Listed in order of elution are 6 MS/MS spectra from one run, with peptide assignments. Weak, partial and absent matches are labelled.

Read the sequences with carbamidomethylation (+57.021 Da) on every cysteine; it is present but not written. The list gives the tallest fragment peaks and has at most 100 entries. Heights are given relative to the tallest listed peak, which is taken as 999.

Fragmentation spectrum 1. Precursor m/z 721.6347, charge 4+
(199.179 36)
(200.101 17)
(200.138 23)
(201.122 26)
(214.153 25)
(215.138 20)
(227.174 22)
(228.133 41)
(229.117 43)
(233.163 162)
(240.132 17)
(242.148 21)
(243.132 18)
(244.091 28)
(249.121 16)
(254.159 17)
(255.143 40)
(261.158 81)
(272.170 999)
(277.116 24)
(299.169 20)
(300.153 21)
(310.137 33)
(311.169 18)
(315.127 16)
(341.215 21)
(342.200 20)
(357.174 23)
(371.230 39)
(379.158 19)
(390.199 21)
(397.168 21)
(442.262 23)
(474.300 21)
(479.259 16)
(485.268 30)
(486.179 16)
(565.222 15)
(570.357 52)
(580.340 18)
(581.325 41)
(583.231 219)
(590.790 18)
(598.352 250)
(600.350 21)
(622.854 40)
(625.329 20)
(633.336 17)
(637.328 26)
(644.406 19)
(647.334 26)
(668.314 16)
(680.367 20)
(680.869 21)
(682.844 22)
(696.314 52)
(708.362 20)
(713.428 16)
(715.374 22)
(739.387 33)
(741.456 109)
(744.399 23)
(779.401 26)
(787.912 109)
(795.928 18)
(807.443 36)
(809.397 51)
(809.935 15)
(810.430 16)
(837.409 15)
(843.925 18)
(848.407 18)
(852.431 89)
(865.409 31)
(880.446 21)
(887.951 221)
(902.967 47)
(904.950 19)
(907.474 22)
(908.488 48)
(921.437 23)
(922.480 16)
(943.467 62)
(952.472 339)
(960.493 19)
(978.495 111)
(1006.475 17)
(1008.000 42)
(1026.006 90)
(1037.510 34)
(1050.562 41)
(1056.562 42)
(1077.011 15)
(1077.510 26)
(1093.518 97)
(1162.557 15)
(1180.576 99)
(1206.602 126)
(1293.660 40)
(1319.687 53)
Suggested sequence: KENLLPPDSADLLLDAQAATGHIIDPR 90%
Modifications: none | Elemental formula: C126H207N35O42 | Monoisotopic mass: 2882.5138 Da | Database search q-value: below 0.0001 | Order not fixed by the main ion series: K1-L4, P6-D8, S9-D11, A16-Q17, G21-D25, P26-R27
Ions assigned: 272.170 (y(2)) | 807.443 (y(7)) | 908.488 (y(8)) | 1050.562 (y(10)) | 625.329 (y(12)^2) | 682.844 (y(13)^2) | 739.387 (y(14)^2) | 795.928 (y(15)^2) | 485.268 (b(4)) | 598.352 (b(5)) | 907.474 (b(8)) | 1180.576 (b(11)) | 590.790 (b(11)^2) | 1293.660 (b(12)) | 647.334 (b(12)^2) | 254.159 (y(2)-H2O) | 255.143 (y(2)-NH3) | 240.132 (b(2)-H2O) | 580.340 (b(5)-H2O) | 581.325 (b(5)-NH3) | 1162.557 (b(11)-H2O) | 570.357 (a(5)) | 300.153 (int(ADL)) | 310.137 (int(PPD)) | 315.127 (int(DAQ)) | 341.215 (int(NLL)) | 342.200 (int(DLL)) | 357.174 (int(ENL)) | 397.168 (int(PPDS)) | 479.259 (int(HIID)) | 486.179 (int(PDSAD)) | 583.231 (int(PPDSAD))

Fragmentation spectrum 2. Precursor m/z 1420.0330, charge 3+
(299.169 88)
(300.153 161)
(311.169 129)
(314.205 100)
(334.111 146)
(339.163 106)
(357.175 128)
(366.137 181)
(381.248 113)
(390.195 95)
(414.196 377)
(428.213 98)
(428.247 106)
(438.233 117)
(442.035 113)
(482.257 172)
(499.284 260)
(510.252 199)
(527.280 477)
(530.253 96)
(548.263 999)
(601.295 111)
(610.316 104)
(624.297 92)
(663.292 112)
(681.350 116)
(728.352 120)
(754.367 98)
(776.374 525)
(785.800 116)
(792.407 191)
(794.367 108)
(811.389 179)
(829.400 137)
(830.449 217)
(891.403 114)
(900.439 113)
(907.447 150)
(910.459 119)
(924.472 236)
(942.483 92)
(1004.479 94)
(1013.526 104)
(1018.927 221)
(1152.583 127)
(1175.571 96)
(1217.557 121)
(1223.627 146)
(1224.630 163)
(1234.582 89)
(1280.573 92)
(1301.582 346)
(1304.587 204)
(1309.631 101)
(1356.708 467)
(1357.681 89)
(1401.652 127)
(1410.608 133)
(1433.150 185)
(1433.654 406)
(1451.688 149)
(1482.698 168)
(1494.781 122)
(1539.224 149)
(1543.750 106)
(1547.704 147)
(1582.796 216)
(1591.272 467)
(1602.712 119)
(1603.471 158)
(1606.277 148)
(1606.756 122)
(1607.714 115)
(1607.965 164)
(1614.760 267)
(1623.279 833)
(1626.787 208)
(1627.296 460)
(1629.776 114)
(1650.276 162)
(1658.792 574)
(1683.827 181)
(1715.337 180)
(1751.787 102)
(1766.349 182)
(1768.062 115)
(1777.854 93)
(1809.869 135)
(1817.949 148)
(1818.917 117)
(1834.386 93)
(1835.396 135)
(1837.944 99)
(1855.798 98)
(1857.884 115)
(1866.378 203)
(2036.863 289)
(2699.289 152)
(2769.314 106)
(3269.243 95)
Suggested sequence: AVENINSTIAPALVGQDVSVVEQERIDQMM(ox)LDLDGTENK 50%; AVENINSTIAPALVGQDVSVVEQERIDQM(ox)MLDLDGTENK 40%
Localization is not certain.
Ions assigned, assuming the first: 390.195 (y(3)) | 548.263 (y(5)) | 663.292 (y(6)) | 776.374 (y(7)) | 891.403 (y(8)) | 1004.479 (y(9)) | 1410.608 (y(12)) | 1433.150 (y(25)^2) | 1482.698 (y(26)^2) | 1539.224 (y(27)^2) | 1623.279 (y(29)^2) | 1658.792 (y(30)^2) | 1715.337 (y(31)^2) | 1866.378 (y(34)^2) | 300.153 (b(3)) | 414.196 (b(4)) | 527.280 (b(5)) | 728.352 (b(7)) | 829.400 (b(8)) | 942.483 (b(9)) | 1013.526 (b(10)) | 530.253 (y(5)-H2O) | 1591.272 (y(29)-CH4SO^2) | 1614.760 (y(29)-NH3^2) | 1626.787 (y(30)-CH4SO^2) | 1650.276 (y(30)-NH3^2) | 1834.386 (y(34)-CH4SO^2) | 1857.884 (y(34)-NH3^2) | 510.252 (b(5)-NH3) | 624.297 (b(6)-NH3) | 811.389 (b(8)-H2O) | 924.472 (b(9)-H2O) | 499.284 (a(5)) | 339.163 (int(ENI-H2O)) | 357.175 (int(ENI)) | 381.248 (int(PALV)) | 1433.654 (y(25)^2 M+1) | 1627.296 (y(30)-CH4SO^2 M+1)

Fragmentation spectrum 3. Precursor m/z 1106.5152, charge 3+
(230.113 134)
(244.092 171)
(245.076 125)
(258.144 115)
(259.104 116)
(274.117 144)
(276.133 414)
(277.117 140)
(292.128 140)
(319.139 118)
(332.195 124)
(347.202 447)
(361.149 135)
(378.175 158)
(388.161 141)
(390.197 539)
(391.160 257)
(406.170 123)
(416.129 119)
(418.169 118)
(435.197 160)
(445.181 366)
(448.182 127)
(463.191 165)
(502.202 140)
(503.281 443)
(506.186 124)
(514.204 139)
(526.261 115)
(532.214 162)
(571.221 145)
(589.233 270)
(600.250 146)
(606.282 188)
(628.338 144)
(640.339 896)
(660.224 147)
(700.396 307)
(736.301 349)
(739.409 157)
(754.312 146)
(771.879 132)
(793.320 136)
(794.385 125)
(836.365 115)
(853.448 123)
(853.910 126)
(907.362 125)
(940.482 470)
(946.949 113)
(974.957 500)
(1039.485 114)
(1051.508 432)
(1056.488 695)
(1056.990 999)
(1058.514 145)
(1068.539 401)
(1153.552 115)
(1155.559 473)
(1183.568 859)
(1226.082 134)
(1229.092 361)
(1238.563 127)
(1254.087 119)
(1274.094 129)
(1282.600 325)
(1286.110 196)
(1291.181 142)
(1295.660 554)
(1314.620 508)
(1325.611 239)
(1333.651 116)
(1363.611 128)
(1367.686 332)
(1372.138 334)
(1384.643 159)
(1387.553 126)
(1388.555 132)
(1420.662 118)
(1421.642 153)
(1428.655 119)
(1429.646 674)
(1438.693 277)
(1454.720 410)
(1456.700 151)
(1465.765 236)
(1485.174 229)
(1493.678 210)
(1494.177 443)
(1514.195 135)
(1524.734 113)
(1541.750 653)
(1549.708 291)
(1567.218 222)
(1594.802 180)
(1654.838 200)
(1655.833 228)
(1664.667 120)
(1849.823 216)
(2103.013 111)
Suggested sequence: AIFQDDGNFVVYGWRPLWTSETEGSDATR 90%
Modifications: none | Elemental formula: C149H213N39O48 | Monoisotopic mass: 3316.5425 Da | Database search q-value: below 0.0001 | Order not fixed by the main ion series: A1-I2, G13-R15, P16-E21, T22-E23, G24-S25, A27-R29
Ions assigned: 347.202 (y(3)) | 606.282 (y(6)) | 836.365 (y(8)) | 1549.708 (y(14)) | 974.957 (y(17)^2) | 1056.488 (y(18)^2) | 1155.559 (y(20)^2) | 1229.092 (y(21)^2) | 1286.110 (y(22)^2) | 1314.620 (y(23)^2) | 1372.138 (y(24)^2) | 1429.646 (y(25)^2) | 1493.678 (y(26)^2) | 1567.218 (y(27)^2) | 332.195 (b(3)) | 1428.655 (b(25)^2) | 1363.611 (y(24)-NH3^2) | 1485.174 (y(26)-NH3^2) | 319.139 (int(GNF)) | 391.160 (int(FQD)) | 506.186 (int(FQDD)) | 1056.990 (y(18)^2 M+1) | 1494.177 (y(26)^2 M+1)

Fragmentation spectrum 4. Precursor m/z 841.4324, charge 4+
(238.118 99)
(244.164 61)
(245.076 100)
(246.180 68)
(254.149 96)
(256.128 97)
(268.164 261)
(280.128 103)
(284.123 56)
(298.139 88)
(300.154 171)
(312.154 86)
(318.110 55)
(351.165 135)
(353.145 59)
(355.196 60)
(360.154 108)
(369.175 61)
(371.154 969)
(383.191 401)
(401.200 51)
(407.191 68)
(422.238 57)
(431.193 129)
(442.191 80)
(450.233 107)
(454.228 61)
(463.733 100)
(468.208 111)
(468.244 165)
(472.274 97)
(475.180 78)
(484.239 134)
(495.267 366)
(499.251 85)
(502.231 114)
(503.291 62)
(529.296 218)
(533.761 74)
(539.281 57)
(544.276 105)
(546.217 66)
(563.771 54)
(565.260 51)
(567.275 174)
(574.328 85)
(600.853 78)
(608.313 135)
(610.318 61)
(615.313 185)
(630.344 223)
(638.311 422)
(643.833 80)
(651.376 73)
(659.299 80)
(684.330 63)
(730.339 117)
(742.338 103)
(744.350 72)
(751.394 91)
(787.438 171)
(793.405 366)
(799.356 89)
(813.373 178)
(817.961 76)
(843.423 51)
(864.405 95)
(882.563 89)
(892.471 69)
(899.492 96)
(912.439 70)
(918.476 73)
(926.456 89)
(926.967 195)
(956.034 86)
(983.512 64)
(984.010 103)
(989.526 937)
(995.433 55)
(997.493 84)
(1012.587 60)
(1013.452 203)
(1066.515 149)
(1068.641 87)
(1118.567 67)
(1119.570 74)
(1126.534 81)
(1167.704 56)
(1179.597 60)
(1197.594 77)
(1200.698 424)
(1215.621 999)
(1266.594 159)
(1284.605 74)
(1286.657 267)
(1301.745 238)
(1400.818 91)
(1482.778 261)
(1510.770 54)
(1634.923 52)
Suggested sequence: EAPAVDPFDALASILPSADPVAPEPVYTGPEVK 99%
Modifications: none | Elemental formula: C154H236N34O50 | Monoisotopic mass: 3361.6970 Da | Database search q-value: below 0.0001 | Order not fixed by the main ion series: E1-P3, D6-A10, A12-S13, P16-D19, P20-V21, P30-E31, V32-K33
Ions assigned: 246.180 (y(2)) | 472.274 (y(4)) | 529.296 (y(5)) | 630.344 (y(6)) | 793.405 (y(7)) | 892.471 (y(8)) | 989.526 (y(9)) | 495.267 (y(9)^2) | 1118.567 (y(10)) | 1215.621 (y(11)) | 608.313 (y(11)^2) | 1286.657 (y(12)) | 643.833 (y(12)^2) | 1482.778 (y(14)) | 926.967 (y(18)^2) | 983.512 (y(19)^2) | 298.139 (b(3)) | 369.175 (b(4)) | 468.244 (b(5)) | 1013.452 (b(10)) | 1126.534 (b(11)) | 1284.605 (b(13)) | 1510.770 (b(15)) | 280.128 (b(3)-H2O) | 351.165 (b(4)-H2O) | 450.233 (b(5)-H2O) | 565.260 (b(6)-H2O) | 1266.594 (b(13)-H2O) | 238.118 (int(PSA-H2O)) | 256.128 (int(PSA)) | 268.164 (int(PAV)) | 284.123 (int(ADP)) | 300.154 (int(DAL)) | 312.154 (int(VDP)) | 360.154 (int(DPF)) | 371.154 (int(PSAD)) | 383.191 (int(PAVD)) | 431.193 (int(PFDA)) | 468.208 (int(PSADP)) | 475.180 (int(DPFD)) | 544.276 (int(PFDAL)) | 567.275 (int(PSADPV)) | 615.313 (int(PFDALA)) | 984.010 (y(19)^2 M+1) | 1119.570 (y(10) M+1)
Likely co-fragmented peptide: DELGASAILTISLDNSMGGVATQVR, charge 3, m/z 840.10; its peaks: 245.076 (b(2)) | 503.291 (y(4)) | 574.328 (y(5)) | 787.438 (y(8)) | 918.476 (y(9))

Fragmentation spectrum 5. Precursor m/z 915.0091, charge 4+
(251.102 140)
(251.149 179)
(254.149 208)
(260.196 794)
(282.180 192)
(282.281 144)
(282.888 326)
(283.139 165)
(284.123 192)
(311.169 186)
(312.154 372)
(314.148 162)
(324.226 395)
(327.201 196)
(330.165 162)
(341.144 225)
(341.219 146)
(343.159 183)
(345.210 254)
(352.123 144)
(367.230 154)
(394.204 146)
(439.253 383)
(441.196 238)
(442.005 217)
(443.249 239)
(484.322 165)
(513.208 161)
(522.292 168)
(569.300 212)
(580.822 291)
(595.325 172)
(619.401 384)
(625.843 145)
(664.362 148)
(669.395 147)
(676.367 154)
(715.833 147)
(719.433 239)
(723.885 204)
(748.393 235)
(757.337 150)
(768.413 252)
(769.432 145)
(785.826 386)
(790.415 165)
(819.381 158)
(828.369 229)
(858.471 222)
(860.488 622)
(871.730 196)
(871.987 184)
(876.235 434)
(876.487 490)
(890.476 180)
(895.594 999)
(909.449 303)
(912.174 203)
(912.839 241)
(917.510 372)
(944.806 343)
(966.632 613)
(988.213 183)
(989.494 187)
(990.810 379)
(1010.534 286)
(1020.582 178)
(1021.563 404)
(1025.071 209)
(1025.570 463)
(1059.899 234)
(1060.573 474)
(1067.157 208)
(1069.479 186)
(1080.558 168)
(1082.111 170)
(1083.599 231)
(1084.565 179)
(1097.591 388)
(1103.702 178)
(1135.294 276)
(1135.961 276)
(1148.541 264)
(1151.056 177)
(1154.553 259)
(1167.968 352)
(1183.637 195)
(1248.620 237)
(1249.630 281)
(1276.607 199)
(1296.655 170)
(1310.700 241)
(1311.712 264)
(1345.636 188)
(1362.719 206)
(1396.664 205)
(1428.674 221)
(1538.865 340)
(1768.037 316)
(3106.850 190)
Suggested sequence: GVPLLDTLDLTDNKLSELPADVFSHAPLVNLVLK 90%
Modifications: none | Elemental formula: C167H274N40O51 | Monoisotopic mass: 3656.0077 Da | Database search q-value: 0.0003 | Order not fixed by the main ion series: G1-P3, T7-L10, T11-K14, S16-L18, P19-V22, F23-S24, P27-V32, L33-K34
Ions assigned: 260.196 (y(2)) | 895.594 (y(8)) | 966.632 (y(9)) | 1103.702 (y(10)) | 669.395 (y(12)^2) | 860.488 (y(16)^2) | 1025.071 (y(19)^2) | 1310.700 (y(24)^2) | 1021.563 (y(28)^3) | 1059.899 (y(29)^3) | 1097.591 (y(30)^3) | 1135.294 (y(31)^3) | 254.149 (b(3)) | 367.230 (b(4)) | 748.393 (b(14)^2) | 282.180 (int(LPA)) | 284.123 (int(PAD)) | 312.154 (int(LDT-H2O)) | 324.226 (int(PLL)) | 327.201 (int(LVN)) | 330.165 (int(LDT)) | 439.253 (int(PLLD)) | 443.249 (int(LLDT)) | 1025.570 (y(19)^2 M+1)

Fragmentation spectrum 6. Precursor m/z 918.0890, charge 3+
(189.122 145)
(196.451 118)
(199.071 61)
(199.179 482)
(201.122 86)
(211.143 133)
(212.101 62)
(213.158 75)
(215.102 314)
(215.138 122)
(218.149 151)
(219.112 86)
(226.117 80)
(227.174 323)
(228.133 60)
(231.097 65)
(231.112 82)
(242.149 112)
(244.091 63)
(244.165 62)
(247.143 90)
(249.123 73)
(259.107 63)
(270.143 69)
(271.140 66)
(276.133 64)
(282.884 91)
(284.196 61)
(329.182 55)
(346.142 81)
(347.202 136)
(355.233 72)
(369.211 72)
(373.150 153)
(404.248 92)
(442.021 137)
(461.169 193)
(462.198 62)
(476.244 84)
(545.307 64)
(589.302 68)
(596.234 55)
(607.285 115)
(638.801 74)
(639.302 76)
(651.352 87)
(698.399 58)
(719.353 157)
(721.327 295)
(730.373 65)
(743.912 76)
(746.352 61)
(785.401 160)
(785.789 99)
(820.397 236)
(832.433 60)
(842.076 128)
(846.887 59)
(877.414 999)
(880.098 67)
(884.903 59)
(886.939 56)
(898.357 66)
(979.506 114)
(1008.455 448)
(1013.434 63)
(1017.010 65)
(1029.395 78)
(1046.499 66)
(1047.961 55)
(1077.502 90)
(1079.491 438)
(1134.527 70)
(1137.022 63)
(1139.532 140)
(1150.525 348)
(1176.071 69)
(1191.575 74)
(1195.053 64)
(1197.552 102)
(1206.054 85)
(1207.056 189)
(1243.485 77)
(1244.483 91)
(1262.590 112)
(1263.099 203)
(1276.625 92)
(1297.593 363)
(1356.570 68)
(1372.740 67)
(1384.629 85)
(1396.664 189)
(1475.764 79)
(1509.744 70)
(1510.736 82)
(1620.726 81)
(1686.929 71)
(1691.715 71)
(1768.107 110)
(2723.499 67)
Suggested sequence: DVMDYSAENFAIVFAAMGVNMETAR 99%
Modifications: none | Elemental formula: C119H182N30O39S3 | Monoisotopic mass: 2751.2343 Da | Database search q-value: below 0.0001 | Order not fixed by the main ion series: D1-V2, Y5-A11, T23-R25
Ions assigned: 347.202 (y(3)) | 476.244 (y(4)) | 607.285 (y(5)) | 721.327 (y(6)) | 820.397 (y(7)) | 877.414 (y(8)) | 1008.455 (y(9)) | 1079.491 (y(10)) | 1150.525 (y(11)) | 1297.593 (y(12)) | 1396.664 (y(13)) | 1509.744 (y(14)) | 215.102 (b(2)) | 346.142 (b(3)) | 461.169 (b(4)) | 1243.485 (b(11)) | 1356.570 (b(12)) | 1195.053 (y(22)-H2O^2) | 271.140 (int(GVN)) | 284.196 (int(AIV)) | 462.198 (int(AENF)) | 1244.483 (b(11) M+1) | 1510.736 (y(14) M+1)
Likely co-fragmented peptide: IIIGSLKEEFGEGTHCFIGEESVAK, charge 3, m/z 917.45; its peaks: 218.149 (y(2)) | 227.174 (b(2)) | 404.248 (y(4)) | 719.353 (y(7)) | 832.433 (y(8)) | 979.506 (y(9)) | 1139.532 (y(10)) | 1620.726 (y(15))

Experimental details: Sample: Sparus aurata. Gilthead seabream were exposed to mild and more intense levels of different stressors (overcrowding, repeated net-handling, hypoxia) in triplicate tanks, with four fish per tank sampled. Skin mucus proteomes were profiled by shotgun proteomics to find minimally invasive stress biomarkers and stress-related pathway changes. The sample: material: skin mucus; treatment: hypoxia. For digestion, trypsin was used. Instrument | Q Exactive.